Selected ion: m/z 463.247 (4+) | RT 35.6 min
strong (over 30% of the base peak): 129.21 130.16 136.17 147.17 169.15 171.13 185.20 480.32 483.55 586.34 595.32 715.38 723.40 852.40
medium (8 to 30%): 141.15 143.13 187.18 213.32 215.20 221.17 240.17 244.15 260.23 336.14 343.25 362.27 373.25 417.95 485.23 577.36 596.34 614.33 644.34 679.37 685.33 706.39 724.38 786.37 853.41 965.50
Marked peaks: y(1)-H2O (129.21), imm. Y (136.17), y(1) (147.17), b(3)++ (187.18), y(2) (260.23), y(6)++ (362.27), b(3) (373.25), y(4) (480.32), y(8)++ (483.55), y(5)-H2O (577.36), b(5) (586.34), y(5) (595.32), y(5) iso1 (596.34), y(6)-NH3 (706.39), b(6) (715.38), y(6) (723.40), y(6) iso1 (724.38), b(7) (786.37), y(7) or b(15)++ (852.40), y(8) (965.50)
What it could be: {"TDRVNEAVLEKN[+0.9840]GYLK": 0.95}
Molecular formula: C80H132N22O28
Calculated monoisotopic mass: 1848.9581 Da
Intensity explained: 58%
Cleavages seen: 10 of 15
Precursor neutral mass: 1848.959 Da

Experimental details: The sample was obtained from Flavobacterium sp. 316. Cultures in Minimal A medium (glucose) with 1.4 mM or 50 µM KH2PO4, harvested mid-exponential (~18 h); tryptic peptides, nanoLC reversed phase C18 (PepMap), Orbitrap Fusion, HCD with ion trap MS2, label-free quantification (MaxQuant). The sample: strain: DSM2064 (UW101); treatment: phosphate deplete; dose: 50 µM KH2PO4; medium: Minimal A medium with glucose. Enzyme used for proteolysis: trypsin. Mass spectrometer: Orbitrap Fusion ETD. Expect fragment mass errors of up to 0.5 m/z.